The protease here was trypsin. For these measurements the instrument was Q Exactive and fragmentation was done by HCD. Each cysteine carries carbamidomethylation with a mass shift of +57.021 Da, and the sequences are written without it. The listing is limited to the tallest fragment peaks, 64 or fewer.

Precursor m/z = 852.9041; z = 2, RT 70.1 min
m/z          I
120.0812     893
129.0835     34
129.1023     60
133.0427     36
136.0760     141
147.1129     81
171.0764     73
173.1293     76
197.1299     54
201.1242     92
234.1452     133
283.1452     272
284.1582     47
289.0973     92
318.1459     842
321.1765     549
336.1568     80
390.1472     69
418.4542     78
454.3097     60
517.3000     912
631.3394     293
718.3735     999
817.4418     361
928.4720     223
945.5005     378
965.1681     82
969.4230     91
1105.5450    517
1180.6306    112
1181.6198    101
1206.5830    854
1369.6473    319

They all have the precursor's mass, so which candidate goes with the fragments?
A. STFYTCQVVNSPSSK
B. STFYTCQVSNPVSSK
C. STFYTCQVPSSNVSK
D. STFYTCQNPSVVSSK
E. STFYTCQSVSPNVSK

The answer is B. b and y ions matched to peaks: 10 for A, 12 for B, 9 for C, 9 for D and 9 for E.

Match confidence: 99%
Fragment ions:
mz,ion
120.0812,Imm-F
129.1023,y1-H2O
133.0427,Imm-C(cam)
136.0760,Imm-Y
147.1129,y1
171.0764,b2-H2O
197.1299,internal-PV
234.1452,y2
284.1582,internal-PVS
289.0973,internal-CQ
318.1459,b3-H2O
321.1765,y3
336.1568,b3
390.1472,internal-TCQ
517.3000,y5
631.3394,y6
718.3735,y7
817.4418,y8
928.4720,y9-NH3
945.5005,y9
969.4230,b8-H2O
1105.5450,y10
1206.5830,y11
1369.6473,y12